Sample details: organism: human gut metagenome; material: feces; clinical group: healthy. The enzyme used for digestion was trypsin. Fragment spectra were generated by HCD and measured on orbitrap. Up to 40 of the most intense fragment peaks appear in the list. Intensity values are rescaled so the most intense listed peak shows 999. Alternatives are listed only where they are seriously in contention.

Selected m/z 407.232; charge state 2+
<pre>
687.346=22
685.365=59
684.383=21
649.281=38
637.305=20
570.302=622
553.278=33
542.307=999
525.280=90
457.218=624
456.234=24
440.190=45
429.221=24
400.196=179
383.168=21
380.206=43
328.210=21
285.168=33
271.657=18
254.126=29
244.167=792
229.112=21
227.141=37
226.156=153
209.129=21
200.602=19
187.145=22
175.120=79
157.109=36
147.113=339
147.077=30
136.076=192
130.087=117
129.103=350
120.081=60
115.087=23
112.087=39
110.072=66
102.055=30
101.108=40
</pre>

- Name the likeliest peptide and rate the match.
  RQDGIPK - 0.99

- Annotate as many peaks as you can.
  101.108 imm(K) | 112.087 imm(R-NH3) | 129.103 y1-H2O | 130.087 y1-NH3 | 147.113 y1 | 226.156 y2-H2O | 227.141 y2-NH3 | 229.112 b4²⁺ | 244.167 y2 | 285.168 b2 | 383.168 b3-NH3 | 400.196 b3 | 429.221 a4 | 440.190 b4-NH3 | 457.218 b4 | 542.307 a5 | 553.278 b5-NH3 | 570.302 b5

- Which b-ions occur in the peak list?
  b2, b3, b4 and b5.

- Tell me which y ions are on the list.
  y1 and y2.

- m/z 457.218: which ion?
  m/z 457.218 is assigned as b4, that is, the first 4 residues (RQDG), charge 1+.

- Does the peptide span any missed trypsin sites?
  1 (after R1).